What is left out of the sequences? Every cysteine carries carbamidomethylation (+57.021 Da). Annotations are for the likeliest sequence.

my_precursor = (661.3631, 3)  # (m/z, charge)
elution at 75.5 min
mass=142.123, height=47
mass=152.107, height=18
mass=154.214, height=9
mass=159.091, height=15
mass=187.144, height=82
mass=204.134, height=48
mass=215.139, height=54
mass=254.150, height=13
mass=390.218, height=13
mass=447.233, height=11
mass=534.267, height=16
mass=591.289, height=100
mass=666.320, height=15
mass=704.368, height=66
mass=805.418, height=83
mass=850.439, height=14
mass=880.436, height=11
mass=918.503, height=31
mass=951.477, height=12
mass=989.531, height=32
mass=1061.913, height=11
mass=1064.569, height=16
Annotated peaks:
204.134 y2+
447.233 y4+
534.267 y5+
591.289 y6+
704.368 y7+
805.418 y8+
918.503 y9+
989.531 y10+
215.139 b2+
1064.569 b10+
254.150 b3-H2O+
187.144 a2+
159.091 immonium W
Match: LTGVEKHDIALTLGSGWGK 0.99
PTMs: none
Calculated mass: 1981.0633 Da
Matched intensity: 79%
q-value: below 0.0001
Observed mass: 1981.067 Da
Order not fixed by the main ion series: L1-T2, G3-I9, G16-W17, G18-K19

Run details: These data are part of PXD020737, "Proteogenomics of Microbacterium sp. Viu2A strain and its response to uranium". This sample is of Microbacterium sp. origin. Sample details: strain: Viu2A. The sample was digested using trypsin. Acquired on Q Exactive HF.